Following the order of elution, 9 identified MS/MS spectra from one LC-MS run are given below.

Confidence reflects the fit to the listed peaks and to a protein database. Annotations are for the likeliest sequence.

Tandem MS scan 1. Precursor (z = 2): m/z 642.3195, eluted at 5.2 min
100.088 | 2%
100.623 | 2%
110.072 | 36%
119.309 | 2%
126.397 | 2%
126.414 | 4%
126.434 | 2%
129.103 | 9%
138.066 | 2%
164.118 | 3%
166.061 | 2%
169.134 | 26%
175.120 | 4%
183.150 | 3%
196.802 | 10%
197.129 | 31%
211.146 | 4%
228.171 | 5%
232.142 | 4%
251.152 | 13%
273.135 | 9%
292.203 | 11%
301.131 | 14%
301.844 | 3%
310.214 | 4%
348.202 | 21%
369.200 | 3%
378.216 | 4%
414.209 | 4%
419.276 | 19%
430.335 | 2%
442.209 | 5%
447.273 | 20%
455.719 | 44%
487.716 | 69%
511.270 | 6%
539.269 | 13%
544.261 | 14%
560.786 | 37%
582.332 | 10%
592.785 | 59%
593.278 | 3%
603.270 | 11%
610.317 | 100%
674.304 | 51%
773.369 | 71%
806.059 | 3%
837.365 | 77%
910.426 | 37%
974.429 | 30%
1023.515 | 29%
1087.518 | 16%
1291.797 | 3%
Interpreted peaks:
y1 +R	175.12
y2 +G	232.14
y3 +H	369.20
y5 +SM[Oxidation]	603.27
y6 +A	674.30
y7 +Y	837.37
y8 +H	974.43
y8^2	487.72
y9 +L	1087.52
y9^2	544.26
y10^2 +P	592.79
b2 +VP	197.13
b3 +L	310.21
b4 +H	447.27
y5-CH4SO	539.27
y7-CH4SO	773.37
y8-CH4SO	910.43
y8-CH4SO^2	455.72
y9-CH4SO	1023.52
y10-CH4SO^2	560.79
b3-H2O	292.20
a2	169.13
a4	419.28
PL-CO internal	183.15
PL internal	211.15
LH internal	251.15
HY-CO internal	273.14
HY internal	301.13
PLH internal	348.20
PLHY internal	511.27
Imm-H	110.07
Best match: VPLHYASM[Oxidation]HGR
Probability: 99%
Mods: oxidation on M8 | Monoisotopic mass: 1282.6241 Da | Protein: Ankyrin repeat protein nuc-2 (SMACR_06722, A0A8S8ZSB0) | Taxon: Sordaria macrospora

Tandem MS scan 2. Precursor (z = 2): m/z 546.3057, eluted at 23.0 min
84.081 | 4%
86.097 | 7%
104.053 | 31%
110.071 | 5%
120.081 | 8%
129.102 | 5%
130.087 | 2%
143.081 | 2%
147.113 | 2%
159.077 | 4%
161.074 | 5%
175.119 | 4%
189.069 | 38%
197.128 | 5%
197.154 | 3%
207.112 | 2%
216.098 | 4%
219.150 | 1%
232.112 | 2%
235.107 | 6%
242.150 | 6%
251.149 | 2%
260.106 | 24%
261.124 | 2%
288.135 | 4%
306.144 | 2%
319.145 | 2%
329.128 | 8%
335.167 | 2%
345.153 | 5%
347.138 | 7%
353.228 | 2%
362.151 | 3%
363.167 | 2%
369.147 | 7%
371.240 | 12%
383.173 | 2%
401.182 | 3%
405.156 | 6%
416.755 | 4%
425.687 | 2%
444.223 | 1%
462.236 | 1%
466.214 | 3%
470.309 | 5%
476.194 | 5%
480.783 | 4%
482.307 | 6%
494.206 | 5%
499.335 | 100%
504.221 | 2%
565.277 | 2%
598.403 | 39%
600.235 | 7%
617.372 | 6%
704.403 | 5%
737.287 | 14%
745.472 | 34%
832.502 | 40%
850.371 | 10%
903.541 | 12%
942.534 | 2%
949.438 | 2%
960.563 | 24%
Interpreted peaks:
y1 +K	147.11
y4 +PVR	499.34
y5 +V	598.40
y6 +F	745.47
y7 +S	832.50
y7^2	416.76
y8 +A	903.54
y9 +G	960.56
y9^2	480.78
b2 +MG	189.07
b3 +A	260.11
b4 +S	347.14
b5 +F	494.21
y1-H2O	129.10
y1-NH3	130.09
y4-NH3	482.31
b4-H2O	329.13
b5-H2O	476.19
a2	161.07
a3	232.11
a4	319.15
a5	466.21
AS internal	159.08
VP internal	197.13
SF-CO internal	207.11
GAS internal	216.10
SF internal	235.11
ASF-H2O internal	288.14
ASF internal	306.14
PVR internal	353.23
GASF internal	363.17
Imm-K-NH3	84.08
Imm-M	104.05
Imm-F	120.08
Best match: MGASFVPVRK
Probability: 99%
Mods: none | Monoisotopic mass: 1090.5957 Da | Protein: adenine phosphoribosyltransferase (SMACR_04987, A0A8S8ZF45) | Taxon: Sordaria macrospora

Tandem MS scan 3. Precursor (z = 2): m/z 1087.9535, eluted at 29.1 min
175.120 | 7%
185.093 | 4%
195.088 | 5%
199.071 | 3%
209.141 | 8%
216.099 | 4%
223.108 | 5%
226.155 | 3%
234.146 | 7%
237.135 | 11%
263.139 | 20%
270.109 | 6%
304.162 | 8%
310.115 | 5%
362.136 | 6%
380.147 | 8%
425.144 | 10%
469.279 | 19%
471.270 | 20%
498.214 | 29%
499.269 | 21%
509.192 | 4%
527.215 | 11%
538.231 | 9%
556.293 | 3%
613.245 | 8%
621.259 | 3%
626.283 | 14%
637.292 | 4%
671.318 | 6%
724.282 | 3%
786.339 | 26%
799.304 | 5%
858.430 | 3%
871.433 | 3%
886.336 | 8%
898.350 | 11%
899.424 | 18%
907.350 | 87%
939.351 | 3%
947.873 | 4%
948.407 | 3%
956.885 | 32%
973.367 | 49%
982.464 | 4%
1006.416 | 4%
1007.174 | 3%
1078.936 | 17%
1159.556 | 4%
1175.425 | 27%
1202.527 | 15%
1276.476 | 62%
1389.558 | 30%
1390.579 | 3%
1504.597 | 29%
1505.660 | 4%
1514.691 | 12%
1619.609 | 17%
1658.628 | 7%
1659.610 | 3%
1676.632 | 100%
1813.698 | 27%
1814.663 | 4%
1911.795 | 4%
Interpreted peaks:
y1 +R	175.12
y3 +C[Carbamidomethyl]Y	498.21
y4 +D	613.25
y6 +GE	799.30
y7 +S	886.34
y8 +S	973.37
y10 +SD	1175.43
y11 +T	1276.48
y12 +I	1389.56
y13 +D	1504.60
y14 +D	1619.61
y15 +G	1676.63
y16 +H	1813.70
y16^2	907.35
y17^2 +V	956.89
y18^2 +V	1006.42
b2 +YV	263.14
b4 +VH	499.27
b5 +G	556.29
b6 +D	671.32
b7 +D	786.34
b8 +I	899.42
b11 +TSD	1202.53
y15-H2O	1658.63
y15-NH3	1659.61
y16-H2O^2	898.35
y17-H2O^2	947.87
b9-H2O	982.46
a4	471.27
a8	871.43
precursor-H2O^2	1078.94
HG internal	195.09
VH-CO internal	209.14
VH internal	237.14
HGD internal	310.12
HGDD internal	425.14
Best match: YVVHGDDITSDSSGEDC[Carbamidomethyl]YR
Probability: 99%
Mods: carbamidomethylation on C17 | Monoisotopic mass: 2173.8858 Da | Protein: ethanolamine-phosphate cytidylyltransferase (SMACR_05597, A0A8S8ZIR5) | Taxon: Sordaria macrospora

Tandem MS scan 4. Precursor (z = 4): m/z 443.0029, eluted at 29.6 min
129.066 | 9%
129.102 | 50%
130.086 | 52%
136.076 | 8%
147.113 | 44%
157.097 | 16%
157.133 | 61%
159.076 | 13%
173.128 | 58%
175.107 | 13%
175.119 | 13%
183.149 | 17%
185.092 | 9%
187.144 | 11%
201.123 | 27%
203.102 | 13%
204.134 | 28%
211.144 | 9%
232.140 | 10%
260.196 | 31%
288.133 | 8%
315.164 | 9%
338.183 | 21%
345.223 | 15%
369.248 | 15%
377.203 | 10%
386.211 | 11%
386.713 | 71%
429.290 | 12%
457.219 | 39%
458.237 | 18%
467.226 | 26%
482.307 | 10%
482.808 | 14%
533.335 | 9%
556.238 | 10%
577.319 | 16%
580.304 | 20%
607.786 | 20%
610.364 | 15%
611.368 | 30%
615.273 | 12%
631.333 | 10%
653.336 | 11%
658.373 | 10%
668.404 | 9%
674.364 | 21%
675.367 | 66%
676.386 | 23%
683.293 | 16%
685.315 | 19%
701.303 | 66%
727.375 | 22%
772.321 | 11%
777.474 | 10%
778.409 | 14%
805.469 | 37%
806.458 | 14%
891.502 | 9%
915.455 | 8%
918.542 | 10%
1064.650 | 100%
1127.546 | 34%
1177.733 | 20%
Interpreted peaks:
y1 +K	147.11
y2 +I	260.20
y8^2	482.31
y9 +T	1064.65
y10 +L	1177.73
b2 +TT	203.10
y1-H2O	129.10
y1-NH3	130.09
b2-H2O	185.09
b12-NH3^2	580.30
a2	175.11
Best match: TTGASSSLTTLRPVHIK
Probability: 90%
Mods: none | Monoisotopic mass: 1767.9843 Da | Protein: Glycosylphosphatidylinositol anchor biosynthesis protein 11 (SMACR_06547, A0A8S9A019) | Taxon: Sordaria macrospora
Apparently also in the isolation window: HVGYPVVTVTEK/3 at m/z 443.58, with y3 377.20, b4 457.22, y5 577.32, b6 653.34, y6 676.39

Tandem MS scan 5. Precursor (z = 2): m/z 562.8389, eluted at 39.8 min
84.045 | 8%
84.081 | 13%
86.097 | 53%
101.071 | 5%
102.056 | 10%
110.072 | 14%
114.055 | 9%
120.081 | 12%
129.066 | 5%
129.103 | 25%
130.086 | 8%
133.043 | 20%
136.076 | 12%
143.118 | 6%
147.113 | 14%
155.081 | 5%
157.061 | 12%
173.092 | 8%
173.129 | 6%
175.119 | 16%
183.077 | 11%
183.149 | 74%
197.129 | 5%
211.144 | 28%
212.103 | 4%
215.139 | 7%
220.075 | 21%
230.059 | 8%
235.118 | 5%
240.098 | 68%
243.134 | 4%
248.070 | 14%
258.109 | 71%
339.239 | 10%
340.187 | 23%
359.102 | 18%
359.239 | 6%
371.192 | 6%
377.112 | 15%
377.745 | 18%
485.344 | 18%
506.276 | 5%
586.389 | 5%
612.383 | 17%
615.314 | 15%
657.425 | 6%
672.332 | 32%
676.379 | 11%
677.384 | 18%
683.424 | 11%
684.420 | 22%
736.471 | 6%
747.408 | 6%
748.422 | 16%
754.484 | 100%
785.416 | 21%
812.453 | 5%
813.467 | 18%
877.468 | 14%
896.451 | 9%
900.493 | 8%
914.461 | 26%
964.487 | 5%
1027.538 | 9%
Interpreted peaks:
y1 +K	147.11
y4 +PLK	485.34
y5 +T	586.39
y6 +A	657.43
y7 +P	754.48
y7^2	377.75
b1 +[Acetyl]-A	114.06
b3 +SG	258.11
b4 +L	371.19
y1-H2O	129.10
y1-NH3	130.09
y7-H2O	736.47
b2-H2O	183.08
b3-H2O	240.10
a2	173.09
PLK internal	339.24
Imm-K-NH3	84.08
Imm-L/I	86.10
Best match: [Acetyl]-ASGLPATPLKK
Probability: 99%
Mods: acetylation on the N-terminus | Monoisotopic mass: 1123.6601 Da | Protein: VOC domain-containing protein (SMACR_03010, A0A8S8ZFN0) | Taxon: Sordaria macrospora

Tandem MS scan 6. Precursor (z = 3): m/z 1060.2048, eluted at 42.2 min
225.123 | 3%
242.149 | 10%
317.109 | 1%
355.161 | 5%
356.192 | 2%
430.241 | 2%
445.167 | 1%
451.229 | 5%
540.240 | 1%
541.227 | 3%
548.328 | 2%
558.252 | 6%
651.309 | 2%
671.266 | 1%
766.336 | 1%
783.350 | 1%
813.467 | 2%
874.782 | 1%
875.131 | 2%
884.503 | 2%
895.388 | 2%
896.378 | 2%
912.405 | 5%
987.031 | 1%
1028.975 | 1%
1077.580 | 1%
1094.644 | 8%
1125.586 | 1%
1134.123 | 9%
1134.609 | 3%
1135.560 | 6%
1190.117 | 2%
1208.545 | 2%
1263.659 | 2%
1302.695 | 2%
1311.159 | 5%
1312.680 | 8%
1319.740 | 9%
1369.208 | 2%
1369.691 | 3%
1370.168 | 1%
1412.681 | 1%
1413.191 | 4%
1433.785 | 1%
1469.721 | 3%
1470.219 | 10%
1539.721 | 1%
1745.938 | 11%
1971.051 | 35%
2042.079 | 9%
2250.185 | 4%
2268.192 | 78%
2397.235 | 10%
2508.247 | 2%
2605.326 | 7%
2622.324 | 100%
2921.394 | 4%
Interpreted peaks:
y4	430.24
y7 +QVR	813.47
y8 +A	884.50
y10 +PL	1094.64
y12 +PQ	1319.74
y13 +N	1433.79
y16 +PNT	1745.94
y18 +PQ	1971.05
y19 +A	2042.08
y24^2	1311.16
b2 +LQ	242.15
b3 +N	356.19
b5 +SD	558.25
b7 +PQ	783.35
b8 +E	912.41
b11 +PQA	1208.55
y21-NH3	2250.19
y21-NH3^2	1125.59
y22-NH3^2	1190.12
b2-NH3	225.12
b5-H2O	540.24
b5-NH3	541.23
b7-NH3	766.34
b8-NH3	895.39
NSD internal	317.11
PQE internal	355.16
QNSD internal	445.17
PQEPQA internal	651.31
Best match: LQNSDPQEPQAPQPNTNPQPLAQVRPTGR
Probability: 99%
Mods: none | Monoisotopic mass: 3177.5915 Da | Protein: FAD/NAD(P)-binding domain-containing protein (SMACR_08516, A0A8S8ZU78) | Taxon: Sordaria macrospora

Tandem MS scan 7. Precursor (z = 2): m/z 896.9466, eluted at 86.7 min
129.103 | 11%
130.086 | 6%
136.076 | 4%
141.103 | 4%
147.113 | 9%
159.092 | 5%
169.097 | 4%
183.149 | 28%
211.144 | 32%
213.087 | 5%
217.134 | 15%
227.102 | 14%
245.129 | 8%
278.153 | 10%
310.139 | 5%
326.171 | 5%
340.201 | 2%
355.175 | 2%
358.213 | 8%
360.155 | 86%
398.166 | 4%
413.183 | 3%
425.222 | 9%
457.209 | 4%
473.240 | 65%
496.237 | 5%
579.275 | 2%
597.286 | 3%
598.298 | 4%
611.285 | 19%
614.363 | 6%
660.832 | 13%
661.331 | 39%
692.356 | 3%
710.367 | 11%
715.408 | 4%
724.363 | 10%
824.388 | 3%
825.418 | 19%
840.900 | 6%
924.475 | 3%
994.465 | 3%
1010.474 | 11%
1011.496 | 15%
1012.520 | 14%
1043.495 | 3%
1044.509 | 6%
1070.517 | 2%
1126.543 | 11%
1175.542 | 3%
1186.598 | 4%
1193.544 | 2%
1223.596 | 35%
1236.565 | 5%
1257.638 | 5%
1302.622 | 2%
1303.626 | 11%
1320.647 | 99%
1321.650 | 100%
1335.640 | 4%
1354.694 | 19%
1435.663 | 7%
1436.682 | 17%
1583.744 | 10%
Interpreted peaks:
y1 +K	147.11
y2 +M	278.15
y3 +F	425.22
y5 +GE	611.29
y6 +I	724.36
y7 +T	825.42
y10 +DSV	1126.54
y11 +P	1223.60
y12 +P	1320.65
y12^2	660.83
b2 +LP	211.14
b3 +F	358.21
b4 +D	473.24
y1-H2O	129.10
y1-NH3	130.09
y12-NH3	1303.63
b3-H2O	340.20
a2	183.15
DP internal	213.09
PF-CO internal	217.13
PF internal	245.13
DPP internal	310.14
PFD internal	360.16
PFDP internal	457.21
PPDSV internal	496.24
PPDSVT internal	597.29
y12+i	1321.65
Best match: LPFDPPDSVTIGEFMK
Probability: 99%
Mods: none | Monoisotopic mass: 1791.8753 Da | Protein: Phenylacetyl-CoA ligase (SMACR_01356, A0A8S8ZUW7) | Taxon: Sordaria macrospora

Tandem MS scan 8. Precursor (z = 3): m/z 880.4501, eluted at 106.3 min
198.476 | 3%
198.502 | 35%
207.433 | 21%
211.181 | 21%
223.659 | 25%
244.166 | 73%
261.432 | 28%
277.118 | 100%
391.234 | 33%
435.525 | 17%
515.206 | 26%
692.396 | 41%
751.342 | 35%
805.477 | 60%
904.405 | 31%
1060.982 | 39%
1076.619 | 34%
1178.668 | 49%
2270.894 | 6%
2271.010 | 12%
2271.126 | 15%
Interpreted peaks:
y2 +PK	244.17
y3 +F	391.23
y6 +TIS	692.40
y7 +L	805.48
b2 +FE	277.12
b8	904.41
PDSSQ internal	515.21
Best match: FELPDSSQPSGM[Oxidation]GLTSALLTISFPK
Probability: 90%
Mods: oxidation on M12 | Monoisotopic mass: 2638.3200 Da | Protein: NADH-cytochrome b5 reductase (SMACR_03076, A0A8S8ZR34) | Taxon: Sordaria macrospora

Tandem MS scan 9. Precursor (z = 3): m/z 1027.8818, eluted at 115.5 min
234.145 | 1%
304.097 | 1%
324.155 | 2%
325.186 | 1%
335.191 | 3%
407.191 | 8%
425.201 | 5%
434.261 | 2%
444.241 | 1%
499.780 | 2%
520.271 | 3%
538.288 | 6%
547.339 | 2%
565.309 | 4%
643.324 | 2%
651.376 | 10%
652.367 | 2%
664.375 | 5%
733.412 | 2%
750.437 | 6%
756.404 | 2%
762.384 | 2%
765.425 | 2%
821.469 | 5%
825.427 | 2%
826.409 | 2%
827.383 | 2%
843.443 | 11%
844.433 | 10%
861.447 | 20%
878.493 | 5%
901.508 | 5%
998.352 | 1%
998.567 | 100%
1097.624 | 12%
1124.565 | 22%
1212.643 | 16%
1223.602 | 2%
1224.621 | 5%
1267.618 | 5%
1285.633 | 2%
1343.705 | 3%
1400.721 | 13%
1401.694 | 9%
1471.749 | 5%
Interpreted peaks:
y2 +SK	234.15
y3 +T	335.19
y4 +V	434.26
y5 +L	547.34
y6 +W	733.41
y8 +PA	901.51
y9 +P	998.57
y9^2	499.78
y10 +V	1097.62
y11 +D	1212.64
y12 +M	1343.71
y13 +G	1400.72
y14 +A	1471.75
b5	444.24
b8 +FNG	762.38
b9 +V	861.45
b13	1285.63
b4-H2O	325.19
b9-H2O	843.44
b9-NH3	844.43
b13-H2O	1267.62
GMD internal	304.10
PPE internal	324.16
SATF internal	407.19
PPET internal	425.20
PPETL internal	538.29
PPAWL internal	565.31
PPAWLV internal	664.38
Best match: ALSATFNGVPPETLLVAGMDVPPAWLVTSK
Probability: 99%
Mods: none | Monoisotopic mass: 3080.6256 Da | Protein: UDP-glucose:glycoprotein glucosyltransferase (SMACR_03536, A0A8S9A3Y6) | Taxon: Sordaria macrospora

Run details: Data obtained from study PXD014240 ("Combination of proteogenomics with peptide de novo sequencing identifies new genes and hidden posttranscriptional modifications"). Sample species: Sordaria macrospora. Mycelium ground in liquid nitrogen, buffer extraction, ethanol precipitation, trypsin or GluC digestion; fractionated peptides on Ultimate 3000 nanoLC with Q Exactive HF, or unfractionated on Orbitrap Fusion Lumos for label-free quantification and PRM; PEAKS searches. Recorded for this sample: strain: R19027 (wild type); genotype: wild type; genome: PRJNA391581; material: mycelium; time: 7 days; medium: BMM liquid medium; method: trypsin digestion, pH 8. Digestion protease: trypsin.